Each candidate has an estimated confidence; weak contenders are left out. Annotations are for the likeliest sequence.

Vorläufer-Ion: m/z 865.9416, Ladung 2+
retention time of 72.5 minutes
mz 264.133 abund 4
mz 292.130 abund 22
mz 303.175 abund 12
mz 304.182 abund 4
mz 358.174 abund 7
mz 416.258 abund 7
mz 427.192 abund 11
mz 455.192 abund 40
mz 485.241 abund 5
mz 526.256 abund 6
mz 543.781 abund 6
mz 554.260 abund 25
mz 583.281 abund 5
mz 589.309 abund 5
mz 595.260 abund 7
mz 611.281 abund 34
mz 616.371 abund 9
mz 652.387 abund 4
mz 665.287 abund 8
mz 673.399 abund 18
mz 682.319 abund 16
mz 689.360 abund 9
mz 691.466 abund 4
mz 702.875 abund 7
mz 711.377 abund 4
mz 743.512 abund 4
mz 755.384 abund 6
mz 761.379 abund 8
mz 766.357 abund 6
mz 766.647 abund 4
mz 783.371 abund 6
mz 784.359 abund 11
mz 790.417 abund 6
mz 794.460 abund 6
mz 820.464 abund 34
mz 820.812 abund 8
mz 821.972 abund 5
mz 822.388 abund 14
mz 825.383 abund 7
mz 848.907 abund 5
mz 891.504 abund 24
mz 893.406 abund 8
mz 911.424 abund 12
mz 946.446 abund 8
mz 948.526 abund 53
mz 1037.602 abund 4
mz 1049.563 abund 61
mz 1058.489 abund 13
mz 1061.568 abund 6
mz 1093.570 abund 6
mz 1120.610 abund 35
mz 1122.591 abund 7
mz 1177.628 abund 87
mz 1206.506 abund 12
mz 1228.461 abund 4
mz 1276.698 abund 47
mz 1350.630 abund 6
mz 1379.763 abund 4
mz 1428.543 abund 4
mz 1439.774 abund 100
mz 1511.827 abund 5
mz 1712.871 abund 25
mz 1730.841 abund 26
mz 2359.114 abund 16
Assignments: 303.175 y3 +AGR; 416.258 y4 +L; 616.371 y6 +TV; 673.399 y7 +G; 820.464 y8 +F; 891.504 y9 +A; 948.526 y10 +G; 1049.563 y11 +T; 1120.610 y12 +A; 1177.628 y13 +G; 1276.698 y14 +V; 1439.774 y15 +Y; 292.130 b2 +(+57.02)-YA; 455.192 b3 +Y; 554.260 b4 +V; 611.281 b5 +G; 682.319 b6 +A; 783.371 b7 +T; 911.424 b9 +GA; 1058.489 b10 +F; 711.377 y15-H2O++; 893.406 b9-H2O; 264.133 a2; 427.192 a3
Interpretation: (+57.02)-YAYVGATGAFGTVLAGR 70%
Measured neutral mass: 1729.869 Da

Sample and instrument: Proteins were cut into peptides with trypsin. Tandem mass spectra were obtained on timsTOF Pro.